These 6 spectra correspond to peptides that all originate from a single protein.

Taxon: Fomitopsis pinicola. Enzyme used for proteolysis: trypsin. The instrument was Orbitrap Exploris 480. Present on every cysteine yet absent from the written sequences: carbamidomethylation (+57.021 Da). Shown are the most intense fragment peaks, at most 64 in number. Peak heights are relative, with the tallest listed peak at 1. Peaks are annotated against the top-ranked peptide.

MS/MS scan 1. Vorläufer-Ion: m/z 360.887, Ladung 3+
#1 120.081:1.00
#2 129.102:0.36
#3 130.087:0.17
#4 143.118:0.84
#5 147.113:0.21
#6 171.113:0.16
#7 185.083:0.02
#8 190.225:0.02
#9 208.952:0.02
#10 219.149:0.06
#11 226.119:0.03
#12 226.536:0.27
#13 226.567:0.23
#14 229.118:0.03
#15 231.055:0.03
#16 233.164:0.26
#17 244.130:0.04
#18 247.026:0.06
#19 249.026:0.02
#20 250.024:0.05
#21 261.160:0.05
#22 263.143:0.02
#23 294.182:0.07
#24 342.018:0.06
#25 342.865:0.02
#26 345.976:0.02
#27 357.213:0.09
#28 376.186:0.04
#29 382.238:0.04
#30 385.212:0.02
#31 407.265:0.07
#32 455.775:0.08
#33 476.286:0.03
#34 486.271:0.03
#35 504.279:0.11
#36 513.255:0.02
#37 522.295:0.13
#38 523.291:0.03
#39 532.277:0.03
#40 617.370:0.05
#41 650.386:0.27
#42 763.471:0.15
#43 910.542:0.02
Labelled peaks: 147.113: y1, 294.182: y2, 407.265: y3, 522.295: y4, 650.386: y5, 763.471: y6, 382.238: y6^2+, 910.542: y7, 455.775: y7^2+, 171.113: b2, 129.102: y1-H2O, 130.087: y1-NH3, 504.279: y4-H2O, 143.118: a2, 229.118: internal DL, 233.164: internal FL-CO, 244.130: internal KD, 261.160: internal FL, 357.213: internal LKD, 376.186: internal DLF, 120.081: immonium F
Suggested sequence: AVFLKDLFK [0.99]

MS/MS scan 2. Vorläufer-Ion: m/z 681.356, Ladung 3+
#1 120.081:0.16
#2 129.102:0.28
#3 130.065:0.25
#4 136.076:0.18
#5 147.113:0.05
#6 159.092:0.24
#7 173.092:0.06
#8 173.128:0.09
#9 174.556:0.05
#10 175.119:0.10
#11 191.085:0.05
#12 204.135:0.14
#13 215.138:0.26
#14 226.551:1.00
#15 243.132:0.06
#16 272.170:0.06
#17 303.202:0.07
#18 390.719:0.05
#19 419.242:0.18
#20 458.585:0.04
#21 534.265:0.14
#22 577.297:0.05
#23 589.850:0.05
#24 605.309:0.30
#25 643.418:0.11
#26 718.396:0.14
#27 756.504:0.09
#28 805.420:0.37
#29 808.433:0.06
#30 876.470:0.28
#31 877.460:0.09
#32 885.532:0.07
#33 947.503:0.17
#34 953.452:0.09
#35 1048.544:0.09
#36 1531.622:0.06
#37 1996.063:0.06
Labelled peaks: 175.119: y1, 419.242: y3, 534.265: y4, 605.309: y5, 718.396: y6, 805.420: y7, 876.470: y8, 947.503: y9, 1048.544: y10, 808.433: b6, 173.092: internal TA, 120.081: immonium F, 136.076: immonium Y, 159.092: immonium W
Suggested sequence: LKQQYFWTAASLADIMR [0.99]

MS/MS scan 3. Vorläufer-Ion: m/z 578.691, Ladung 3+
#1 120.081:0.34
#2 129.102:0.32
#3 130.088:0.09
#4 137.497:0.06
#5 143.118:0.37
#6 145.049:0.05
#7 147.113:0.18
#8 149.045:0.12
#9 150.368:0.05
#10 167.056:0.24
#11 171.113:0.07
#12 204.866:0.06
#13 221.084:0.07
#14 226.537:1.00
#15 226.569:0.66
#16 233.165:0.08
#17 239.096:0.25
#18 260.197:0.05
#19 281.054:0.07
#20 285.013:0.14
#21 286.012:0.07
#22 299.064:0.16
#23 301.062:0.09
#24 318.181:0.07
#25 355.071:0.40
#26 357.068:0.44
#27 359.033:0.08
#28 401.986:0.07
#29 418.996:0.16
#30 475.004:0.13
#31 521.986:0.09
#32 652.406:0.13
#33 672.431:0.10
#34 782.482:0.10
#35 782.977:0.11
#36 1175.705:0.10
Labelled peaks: 147.113: y1, 260.197: y2, 672.431: y6, 652.406: y11^2+, 782.482: y13^2+, 521.986: y13^3+, 171.113: b2, 318.181: b3, 129.102: y1-H2O, 130.088: y1-NH3, 143.118: a2, 120.081: immonium F
Suggested sequence: AVFLKDLFKLEGLLK [0.99]

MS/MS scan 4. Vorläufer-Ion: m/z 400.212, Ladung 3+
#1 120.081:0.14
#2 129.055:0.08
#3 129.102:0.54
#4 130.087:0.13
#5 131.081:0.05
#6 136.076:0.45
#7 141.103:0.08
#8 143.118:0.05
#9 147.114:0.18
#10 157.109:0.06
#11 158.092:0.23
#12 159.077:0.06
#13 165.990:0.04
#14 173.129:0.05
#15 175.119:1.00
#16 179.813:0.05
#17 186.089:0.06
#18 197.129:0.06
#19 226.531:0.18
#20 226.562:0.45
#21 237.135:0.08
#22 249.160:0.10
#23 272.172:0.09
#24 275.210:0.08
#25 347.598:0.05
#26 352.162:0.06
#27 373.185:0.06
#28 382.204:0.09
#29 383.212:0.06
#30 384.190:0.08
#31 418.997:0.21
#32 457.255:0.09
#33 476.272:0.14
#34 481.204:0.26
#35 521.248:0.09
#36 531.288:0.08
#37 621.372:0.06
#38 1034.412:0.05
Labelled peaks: 147.114: y1, 275.210: y2, 621.372: y5, 531.288: y9^2+, 237.135: b2, 352.162: b3, 481.204: b4, 129.102: y1-H2O, 130.087: y1-NH3, 120.081: immonium F
Suggested sequence: HVDEPAFQKK [0.99]

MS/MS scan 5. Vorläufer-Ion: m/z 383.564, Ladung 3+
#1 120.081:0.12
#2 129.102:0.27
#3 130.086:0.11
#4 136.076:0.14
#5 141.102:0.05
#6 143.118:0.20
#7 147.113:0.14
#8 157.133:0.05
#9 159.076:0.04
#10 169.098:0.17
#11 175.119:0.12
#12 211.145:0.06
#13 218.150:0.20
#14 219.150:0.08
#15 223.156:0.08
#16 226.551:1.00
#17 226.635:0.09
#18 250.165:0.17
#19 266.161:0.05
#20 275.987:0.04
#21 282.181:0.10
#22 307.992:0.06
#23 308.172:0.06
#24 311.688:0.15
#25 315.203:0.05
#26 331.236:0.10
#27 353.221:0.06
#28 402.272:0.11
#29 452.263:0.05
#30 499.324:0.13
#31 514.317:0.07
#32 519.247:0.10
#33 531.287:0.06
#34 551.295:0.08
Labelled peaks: 147.113: y1, 218.150: y2, 331.236: y3, 402.272: y4, 499.324: y5, 250.165: y5^2+, 308.172: b3, 551.295: b5, 129.102: y1-H2O, 130.086: y1-NH3, 143.118: a2, 282.181: internal PAI, 353.221: internal PAIA
Suggested sequence: GLHKDVPAIAK [0.99]

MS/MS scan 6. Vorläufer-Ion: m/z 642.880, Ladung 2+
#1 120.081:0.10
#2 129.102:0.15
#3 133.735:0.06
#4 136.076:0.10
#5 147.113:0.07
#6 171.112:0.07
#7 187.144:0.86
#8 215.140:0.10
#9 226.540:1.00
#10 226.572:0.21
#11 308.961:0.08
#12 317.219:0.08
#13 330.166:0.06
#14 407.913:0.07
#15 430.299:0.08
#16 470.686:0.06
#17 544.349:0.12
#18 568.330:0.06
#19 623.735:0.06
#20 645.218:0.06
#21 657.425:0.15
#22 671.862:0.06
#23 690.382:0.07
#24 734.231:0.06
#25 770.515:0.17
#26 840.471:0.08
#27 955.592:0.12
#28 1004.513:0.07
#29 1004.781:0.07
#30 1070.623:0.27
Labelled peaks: 147.113: y1, 317.219: y3, 430.299: y4, 544.349: y5, 657.425: y6, 770.515: y7, 955.592: y9, 1070.623: y10, 215.140: b2, 330.166: b3, 129.102: y1-H2O, 187.144: a2, 171.112: internal LG
Suggested sequence: TLDNALLNLGLK [0.99]

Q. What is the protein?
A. Alpha-1,4 glucan phosphorylase (FOMPIDRAFT_1124792, S8FLU7, Fomitopsis schrenkii).

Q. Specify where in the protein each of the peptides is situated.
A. GLHKDVPAIAK (52-62), TLDNALLNLGLK (127-138), LKQQYFWTAASLADIMR (328-344), AVFLKDLFK (544-552), AVFLKDLFKLEGLLK (544-558), HVDEPAFQKK (559-568).

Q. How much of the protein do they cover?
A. 65/870 residues (7%).